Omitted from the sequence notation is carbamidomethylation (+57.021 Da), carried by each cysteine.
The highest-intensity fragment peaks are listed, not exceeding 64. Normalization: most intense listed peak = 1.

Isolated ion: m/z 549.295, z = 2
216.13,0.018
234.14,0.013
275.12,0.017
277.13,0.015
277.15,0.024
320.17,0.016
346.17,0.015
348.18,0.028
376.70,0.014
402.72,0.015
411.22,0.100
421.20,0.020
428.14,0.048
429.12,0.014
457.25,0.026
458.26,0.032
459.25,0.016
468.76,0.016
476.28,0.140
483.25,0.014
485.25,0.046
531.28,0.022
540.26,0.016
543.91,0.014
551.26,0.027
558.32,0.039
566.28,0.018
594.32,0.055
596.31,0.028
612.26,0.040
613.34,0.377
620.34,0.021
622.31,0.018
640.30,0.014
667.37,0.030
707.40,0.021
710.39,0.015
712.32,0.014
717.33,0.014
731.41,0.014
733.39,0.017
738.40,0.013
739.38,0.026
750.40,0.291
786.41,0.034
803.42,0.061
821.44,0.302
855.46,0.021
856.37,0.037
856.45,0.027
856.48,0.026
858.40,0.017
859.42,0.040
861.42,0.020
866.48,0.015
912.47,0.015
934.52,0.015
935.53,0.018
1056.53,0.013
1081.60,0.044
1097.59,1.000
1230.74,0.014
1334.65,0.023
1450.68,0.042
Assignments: 275.12 (HH internal), 277.15 (b2), 346.17 (y3-NH3), 411.22 (y7(2+)), 459.25 (y4-NH3), 476.28 (y4), 485.25 (b4), 596.31 (y5-NH3), 613.34 (y5), 622.31 (b5), 750.40 (y6), 803.42 (y7-H2O), 821.44 (y7), 934.52 (y8), 1097.59 (precursor)
First choice: YLAHHLTSR, 99%
Modifications: none
Bonds covered: 5 of 8
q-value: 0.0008
Protein match: Testis-expressed protein 44 (Tex44, Q9DA60)
Taxon: Mus musculus

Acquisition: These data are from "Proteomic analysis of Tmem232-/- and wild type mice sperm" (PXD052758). This sample is of Mus musculus origin. Sample details: material: sperm from caudal epididymis; time: 8 weeks old; multiplexed genotypes: Tmem232 knockout and wild type. Cleaved with trypsin. Spectra from timsTOF Pro. Multiply charged fragments may be listed at their singly charged m/z, since the data were charge-deconvoluted.